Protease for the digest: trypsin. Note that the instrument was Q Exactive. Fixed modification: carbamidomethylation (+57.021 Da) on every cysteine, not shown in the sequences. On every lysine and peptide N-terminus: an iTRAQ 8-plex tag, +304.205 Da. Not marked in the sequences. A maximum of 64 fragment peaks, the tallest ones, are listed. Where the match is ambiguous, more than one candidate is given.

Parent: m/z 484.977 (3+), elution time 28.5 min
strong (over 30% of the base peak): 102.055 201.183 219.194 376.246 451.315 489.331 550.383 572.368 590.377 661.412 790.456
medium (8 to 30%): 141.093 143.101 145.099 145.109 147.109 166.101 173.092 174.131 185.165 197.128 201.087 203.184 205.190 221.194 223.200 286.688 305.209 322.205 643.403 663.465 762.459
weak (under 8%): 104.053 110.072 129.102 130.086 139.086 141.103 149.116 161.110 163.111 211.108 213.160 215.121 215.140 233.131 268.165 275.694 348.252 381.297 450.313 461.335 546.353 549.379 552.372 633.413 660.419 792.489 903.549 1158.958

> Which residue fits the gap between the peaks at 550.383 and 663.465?
The spacing comes out at 113.082. That corresponds to leucine or isoleucine (L/I), residue mass 113.084.

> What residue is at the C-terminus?
K, that is, lysine.

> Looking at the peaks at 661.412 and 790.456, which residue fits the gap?
The difference is 129.044, which corresponds to glutamate (E), residue mass 129.043.

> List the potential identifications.
1. ALTAEIVK | 99%

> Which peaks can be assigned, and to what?
* 451.315 = y1
* 376.246 = b1
* 790.456 = b5
* 550.383 = y2
* 489.331 = b2
* 572.368 = b3-H2O
* 661.412 = b4
* 590.377 = b3
* 102.055 = Imm-E
* 305.209 = cleaved tag
* 201.087 = internal-AE
* 643.403 = b4-H2O
* 173.092 = internal-TA
* 185.165 = internal-IV-CO
* 663.465 = y3
* 762.459 = a5
* 197.128 = internal-LT-H2O
* 461.335 = a2
* 215.140 = internal-LT
* 275.694 = y2^2
* 213.160 = internal-IV
* 348.252 = a1

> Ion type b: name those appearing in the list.
b1, b2, b3, b4 and b5.

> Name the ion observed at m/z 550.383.
Ion: y2. m/z: 550.383. Corresponds to the last 2 residues (VK), charge 1+.